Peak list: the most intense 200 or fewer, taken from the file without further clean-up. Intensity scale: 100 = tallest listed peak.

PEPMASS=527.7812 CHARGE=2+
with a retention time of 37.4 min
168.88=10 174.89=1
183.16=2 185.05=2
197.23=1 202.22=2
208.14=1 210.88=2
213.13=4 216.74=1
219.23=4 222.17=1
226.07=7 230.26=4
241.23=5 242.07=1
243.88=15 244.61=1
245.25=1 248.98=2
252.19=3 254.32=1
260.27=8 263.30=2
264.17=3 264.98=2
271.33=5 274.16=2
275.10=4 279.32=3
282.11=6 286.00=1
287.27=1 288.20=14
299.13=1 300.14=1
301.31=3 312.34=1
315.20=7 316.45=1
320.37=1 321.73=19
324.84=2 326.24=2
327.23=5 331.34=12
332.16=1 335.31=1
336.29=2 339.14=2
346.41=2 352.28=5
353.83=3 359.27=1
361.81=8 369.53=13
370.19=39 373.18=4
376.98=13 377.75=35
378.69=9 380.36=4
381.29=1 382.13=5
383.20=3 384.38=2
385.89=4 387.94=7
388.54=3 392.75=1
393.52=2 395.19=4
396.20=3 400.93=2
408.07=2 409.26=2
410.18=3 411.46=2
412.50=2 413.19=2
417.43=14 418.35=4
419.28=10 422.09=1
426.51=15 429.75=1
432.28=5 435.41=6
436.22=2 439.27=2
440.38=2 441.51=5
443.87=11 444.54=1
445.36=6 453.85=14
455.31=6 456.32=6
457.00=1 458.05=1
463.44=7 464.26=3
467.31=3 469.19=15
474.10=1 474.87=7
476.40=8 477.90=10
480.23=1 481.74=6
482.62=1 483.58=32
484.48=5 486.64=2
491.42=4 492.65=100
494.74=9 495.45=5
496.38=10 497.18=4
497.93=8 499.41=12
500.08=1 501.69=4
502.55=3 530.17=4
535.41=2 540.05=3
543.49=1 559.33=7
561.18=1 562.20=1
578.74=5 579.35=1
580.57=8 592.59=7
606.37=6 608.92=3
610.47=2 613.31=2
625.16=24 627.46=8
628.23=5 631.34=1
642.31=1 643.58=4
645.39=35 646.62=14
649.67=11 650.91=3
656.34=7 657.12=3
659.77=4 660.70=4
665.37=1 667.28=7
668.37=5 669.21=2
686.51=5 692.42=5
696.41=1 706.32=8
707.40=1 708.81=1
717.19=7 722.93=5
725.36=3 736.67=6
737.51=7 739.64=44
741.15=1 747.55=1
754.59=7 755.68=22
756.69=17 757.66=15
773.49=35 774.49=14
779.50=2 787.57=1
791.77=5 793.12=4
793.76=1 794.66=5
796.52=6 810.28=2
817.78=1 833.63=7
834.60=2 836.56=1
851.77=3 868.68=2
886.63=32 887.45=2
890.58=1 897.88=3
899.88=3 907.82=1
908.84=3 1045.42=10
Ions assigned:
331.34  y3 +SPK
645.39  y6 +QEG
773.49  y7 +Q
886.63  y8 +L
443.87  y8++
492.65  y9++ +P
499.41  y5-H2O
627.46  y6-H2O
483.58  y9-H2O++
264.17  b3-H2O
774.49  y7 isotope
887.45  y8 isotope
ID: APLQQEGSPK
Estimated probability: 99%
Theoretical neutral mass: 1053.5455 Da | Precursor mass error: +2.2 ppm | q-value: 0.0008 | Neutral mass: 1053.548 Da | Order not shown by the fragments: Q5-G7, S8-K10

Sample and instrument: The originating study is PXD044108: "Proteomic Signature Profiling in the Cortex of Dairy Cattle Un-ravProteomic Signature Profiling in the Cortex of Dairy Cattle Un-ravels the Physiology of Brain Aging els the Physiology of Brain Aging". The origin of the sample is Bos taurus. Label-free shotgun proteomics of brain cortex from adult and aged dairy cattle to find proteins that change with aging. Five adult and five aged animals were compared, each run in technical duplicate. Conditions of this sample: material: brain cortex; health: healthy; treatment: adult (7-12 years). Protease: trypsin. Run on LTQ Orbitrap, fragmented with CID. Expect fragment mass errors of up to 0.5 m/z.